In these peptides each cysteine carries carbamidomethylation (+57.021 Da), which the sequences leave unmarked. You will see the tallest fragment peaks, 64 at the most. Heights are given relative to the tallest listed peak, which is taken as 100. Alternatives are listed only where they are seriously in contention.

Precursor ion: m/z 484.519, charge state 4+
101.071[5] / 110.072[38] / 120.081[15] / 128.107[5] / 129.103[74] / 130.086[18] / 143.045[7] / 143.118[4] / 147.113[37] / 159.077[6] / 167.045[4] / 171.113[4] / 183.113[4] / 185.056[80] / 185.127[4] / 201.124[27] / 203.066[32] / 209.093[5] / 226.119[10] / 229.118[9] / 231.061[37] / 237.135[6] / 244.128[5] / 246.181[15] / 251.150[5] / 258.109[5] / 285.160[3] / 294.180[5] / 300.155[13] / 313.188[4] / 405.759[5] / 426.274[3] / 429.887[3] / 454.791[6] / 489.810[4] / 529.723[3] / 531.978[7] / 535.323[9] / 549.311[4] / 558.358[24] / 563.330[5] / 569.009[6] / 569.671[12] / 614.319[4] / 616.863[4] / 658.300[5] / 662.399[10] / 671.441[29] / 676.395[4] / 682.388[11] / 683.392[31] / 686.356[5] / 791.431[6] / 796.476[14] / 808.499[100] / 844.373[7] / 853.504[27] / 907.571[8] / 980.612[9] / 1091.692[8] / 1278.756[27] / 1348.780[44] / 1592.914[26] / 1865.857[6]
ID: DDLDKAADLAVHLAQIVK [99%]
PTMs: none
Elemental formula: C85H143N23O28
Monoisotopic mass: 1934.0473 Da
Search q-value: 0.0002
Assigned peaks: 101.071 Imm-Q | 110.072 Imm-H | 129.103 y1-H2O | 130.086 y1-NH3 | 143.118 internal-AV-CO | 147.113 y1 | 171.113 internal-AV | 185.127 internal-LA | 201.124 internal-DL-CO | 203.066 a2 | 229.118 internal-DL | 231.061 b2 | 237.135 internal-VH | 244.128 internal-DK | 246.181 y2 | 251.150 internal-HL | 258.109 internal-AAD | 300.155 internal-ADL | 313.188 internal-LAQ | 426.274 internal-LAQI | 489.810 y9(2+) | 558.358 y5 | 569.009 y16(3+) | 658.300 b6 | 671.441 y6 | 796.476 y15(2+) | 808.499 y7 | 844.373 b8 | 907.571 y8 | 1091.692 y10 | 1348.780 y13

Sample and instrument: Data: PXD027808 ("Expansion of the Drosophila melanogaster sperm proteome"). organism=Drosophila melanogaster. Sample details: strain: w1118; material: sperm from seminal vesicles; time: 7 days old; medium: cornmeal medium. Proteins were cut into peptides with trypsin. Acquired on Q Exactive.